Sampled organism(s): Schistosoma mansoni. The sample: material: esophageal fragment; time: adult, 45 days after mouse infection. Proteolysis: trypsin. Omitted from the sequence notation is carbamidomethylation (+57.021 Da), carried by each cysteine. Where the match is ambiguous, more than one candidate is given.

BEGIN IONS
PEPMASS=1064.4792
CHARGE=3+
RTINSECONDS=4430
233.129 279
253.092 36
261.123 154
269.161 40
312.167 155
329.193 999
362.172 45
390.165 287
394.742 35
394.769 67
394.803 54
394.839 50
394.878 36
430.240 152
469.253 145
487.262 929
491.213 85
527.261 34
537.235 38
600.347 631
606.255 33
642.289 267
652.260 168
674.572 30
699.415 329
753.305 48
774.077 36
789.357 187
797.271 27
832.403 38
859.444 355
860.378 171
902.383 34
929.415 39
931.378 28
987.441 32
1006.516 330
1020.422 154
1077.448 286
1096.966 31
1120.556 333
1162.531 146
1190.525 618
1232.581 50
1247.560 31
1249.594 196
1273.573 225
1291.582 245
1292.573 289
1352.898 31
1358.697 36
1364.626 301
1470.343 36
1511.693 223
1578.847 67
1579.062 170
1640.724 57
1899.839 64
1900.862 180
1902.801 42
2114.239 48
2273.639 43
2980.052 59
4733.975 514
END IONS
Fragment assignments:
- 329.19: y3 +PGR
- 430.24: y4 +T
- 487.26: y5 +G
- 600.35: y6 +I
- 699.42: y7 +V
- 859.44: y8 +C
- 1006.52: y9 +F
- 1120.56: y10 +N
- 1249.59: y11 +E
- 1364.63: y12 +D
- 1511.69: y13 +F
- 1640.72: y14 +E
- 1900.86: y16 +PY
- 527.26: b4
- 642.29: b5 +D
- 789.36: b6 +F
- 1020.42: b8 +AC
- 1077.45: b9 +G
- 1190.53: b10 +I
- 1291.58: b11 +T
- 312.17: y3-NH3
- 469.25: y5-H2O
- 1232.58: y11-NH3
- 1273.57: b11-H2O
- 1162.53: a10
- 233.13: internal PY-CO
- 253.09: internal HD
- 261.12: internal PY
- 362.17: internal TPY
- 390.17: internal PYE
- 491.21: internal TPYE
- 537.24: internal PYEF
- 652.26: internal PYEFD
Proposed sequence: FLEHDFACGITPYEFDENFCVIGTPGR (near certain, 99%)
Modifications: only the fixed ones
Precursor mass error: -0.2 ppm
Explained intensity: 79%
Backbone bonds with an ion: 19 of 26
Source protein: Metallo-beta-lactamase domain-containing protein 1 (A0A5K4F0M2)
Organism: Schistosoma mansoni
Neutral mass: 3190.416 Da
Stretches of unproven order: F1-H4, A7-C8, P12-Y13, P25-R27